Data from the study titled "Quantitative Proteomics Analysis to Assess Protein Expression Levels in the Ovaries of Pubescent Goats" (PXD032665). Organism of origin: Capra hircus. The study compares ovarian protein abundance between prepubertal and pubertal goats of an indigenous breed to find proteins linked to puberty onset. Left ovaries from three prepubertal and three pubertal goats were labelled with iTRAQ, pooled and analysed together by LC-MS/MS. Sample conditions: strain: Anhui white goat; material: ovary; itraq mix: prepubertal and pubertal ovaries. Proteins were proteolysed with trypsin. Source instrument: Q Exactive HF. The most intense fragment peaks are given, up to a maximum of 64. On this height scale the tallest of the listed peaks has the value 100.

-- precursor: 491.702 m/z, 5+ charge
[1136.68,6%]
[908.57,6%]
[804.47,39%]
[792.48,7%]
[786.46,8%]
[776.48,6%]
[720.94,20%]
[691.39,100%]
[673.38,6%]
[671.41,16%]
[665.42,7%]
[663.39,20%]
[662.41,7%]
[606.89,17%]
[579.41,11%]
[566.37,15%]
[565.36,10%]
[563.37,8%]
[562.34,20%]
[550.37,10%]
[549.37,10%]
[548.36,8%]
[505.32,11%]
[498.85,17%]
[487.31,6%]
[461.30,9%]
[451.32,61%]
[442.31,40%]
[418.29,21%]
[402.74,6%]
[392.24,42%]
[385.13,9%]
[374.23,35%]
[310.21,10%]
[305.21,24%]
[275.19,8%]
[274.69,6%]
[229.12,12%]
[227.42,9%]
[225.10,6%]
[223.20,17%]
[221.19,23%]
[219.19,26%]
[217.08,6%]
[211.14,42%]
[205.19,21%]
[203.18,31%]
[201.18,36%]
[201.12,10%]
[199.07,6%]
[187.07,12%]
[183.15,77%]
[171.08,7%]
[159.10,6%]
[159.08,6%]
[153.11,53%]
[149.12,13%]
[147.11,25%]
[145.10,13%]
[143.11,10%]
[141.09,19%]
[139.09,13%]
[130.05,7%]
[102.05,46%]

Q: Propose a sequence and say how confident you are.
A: [iTRAQ8plex]-SLGEIPIVESEIK[iTRAQ8plex]K[iTRAQ8plex] [0.99]

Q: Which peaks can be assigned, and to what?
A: immonium E at 102.05; whole tag at 305.21; b1 at 392.24; y2^2 at 442.31; y1 at 451.32; b2-18 at 487.31; y3^2 at 498.85; b2 at 505.32; b3 at 562.34; y4^2 at 563.37; y5^2 at 606.89; y6-18^2 at 662.41; a4 at 663.39; y6^2 at 671.41; b4-18 at 673.38; b4 at 691.39; y7^2 at 720.94; a5 at 776.48; b5-18 at 786.46; b5 at 804.47

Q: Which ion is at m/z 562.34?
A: The peak at m/z 562.34 is assigned to b3, which represents the first 3 residues (SLG), charge 1+.

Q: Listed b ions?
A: b1, b2, b3, b4 and b5.

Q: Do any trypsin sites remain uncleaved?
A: 1 altogether: after K13.

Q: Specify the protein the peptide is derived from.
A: Coatomer subunit beta (COPB1, A0A452EUP0), residues 482 to 495 (not unique: other genes encoding it, 2).